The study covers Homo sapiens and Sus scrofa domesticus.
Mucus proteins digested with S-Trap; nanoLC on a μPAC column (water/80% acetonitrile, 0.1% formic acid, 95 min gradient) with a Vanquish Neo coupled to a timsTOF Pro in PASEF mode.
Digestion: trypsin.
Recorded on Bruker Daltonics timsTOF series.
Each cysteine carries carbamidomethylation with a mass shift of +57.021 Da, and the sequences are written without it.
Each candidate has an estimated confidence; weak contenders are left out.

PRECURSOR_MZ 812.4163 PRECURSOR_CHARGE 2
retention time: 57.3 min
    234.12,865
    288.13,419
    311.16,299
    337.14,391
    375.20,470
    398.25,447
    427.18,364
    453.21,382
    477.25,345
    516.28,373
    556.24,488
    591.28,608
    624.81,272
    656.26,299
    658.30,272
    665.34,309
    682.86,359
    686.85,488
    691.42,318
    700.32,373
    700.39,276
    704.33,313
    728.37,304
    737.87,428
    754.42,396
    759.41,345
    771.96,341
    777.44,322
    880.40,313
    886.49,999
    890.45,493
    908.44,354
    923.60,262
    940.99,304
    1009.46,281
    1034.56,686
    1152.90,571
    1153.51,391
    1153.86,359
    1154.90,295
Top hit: NFLDTFWTNPQIK (prob. 0.90)
Mods: none; Chemical formula: C77H110N18O21; Monoisotopic mass: 1622.8093 Da; Mass error: +5.4 ppm; Share of listed intensity explained: 20%; Bonds covered: 4 of 12; Neutral mass: 1622.818 Da
Assigned peaks:
* 700.39 = y6
* 886.49 = y7 +W
* 375.20 = b3 +NFL
* 591.28 = b5 +DT
* 234.12 = a2